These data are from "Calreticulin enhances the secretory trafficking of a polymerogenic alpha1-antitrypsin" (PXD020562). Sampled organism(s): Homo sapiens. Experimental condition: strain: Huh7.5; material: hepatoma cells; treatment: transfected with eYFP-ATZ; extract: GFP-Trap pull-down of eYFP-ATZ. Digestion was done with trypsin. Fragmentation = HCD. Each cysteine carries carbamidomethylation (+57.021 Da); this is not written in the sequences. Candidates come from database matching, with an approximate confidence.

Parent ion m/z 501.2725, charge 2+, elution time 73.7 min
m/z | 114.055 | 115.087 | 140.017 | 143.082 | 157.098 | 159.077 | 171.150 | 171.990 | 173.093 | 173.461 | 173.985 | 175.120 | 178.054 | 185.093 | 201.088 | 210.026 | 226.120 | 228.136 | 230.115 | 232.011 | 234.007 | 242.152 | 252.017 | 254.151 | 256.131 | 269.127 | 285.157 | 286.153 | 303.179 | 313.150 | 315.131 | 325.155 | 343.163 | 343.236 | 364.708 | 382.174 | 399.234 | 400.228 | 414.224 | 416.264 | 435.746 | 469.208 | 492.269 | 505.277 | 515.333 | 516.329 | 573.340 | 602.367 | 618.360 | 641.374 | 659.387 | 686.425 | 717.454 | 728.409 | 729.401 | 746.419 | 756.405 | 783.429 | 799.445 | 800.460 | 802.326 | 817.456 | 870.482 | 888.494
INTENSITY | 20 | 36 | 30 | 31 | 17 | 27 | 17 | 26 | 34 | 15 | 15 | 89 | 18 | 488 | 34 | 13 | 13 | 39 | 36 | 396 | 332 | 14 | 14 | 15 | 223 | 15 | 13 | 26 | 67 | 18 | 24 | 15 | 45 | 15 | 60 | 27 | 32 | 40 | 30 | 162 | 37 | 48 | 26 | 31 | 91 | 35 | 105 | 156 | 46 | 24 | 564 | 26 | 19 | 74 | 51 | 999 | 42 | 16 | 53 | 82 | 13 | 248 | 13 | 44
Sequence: [Acetyl]-AAASGSVLQR, 99%
Modified residues: acetylation on the N-terminus; Elemental formula: C41H72N14O15; Theoretical neutral mass: 1000.5302 Da; Precursor error: +0.3 ppm; Share of listed intensity explained: 71%; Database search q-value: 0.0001; From protein: Lysophospholipase-like protein 1 (LYPLAL1, Q5VWZ2); Species: Homo sapiens
Assigned peaks: 175.120 (y1); 303.179 (y2); 416.264 (y3); 515.333 (y4); 602.367 (y5); 659.387 (y6); 746.419 (y7); 817.456 (y8); 888.494 (y9); 114.055 (b1); 185.093 (b2); 256.131 (b3); 343.163 (b4); 286.153 (y2-NH3); 399.234 (y3-NH3); 641.374 (y6-H2O); 728.409 (y7-H2O); 364.708 (y7-H2O++); 799.445 (y8-H2O); 400.228 (y8-H2O++); 870.482 (y9-H2O); 435.746 (y9-H2O++); 325.155 (b4-H2O); 382.174 (b5-H2O); 469.208 (b6-H2O); 157.098 (a2); 228.136 (a3); 492.269 (parent-H2O++); 115.087 (internal AA-CO); 143.082 (internal AA); 159.077 (internal AS); 230.115 (internal AAS); 242.152 (internal LQ)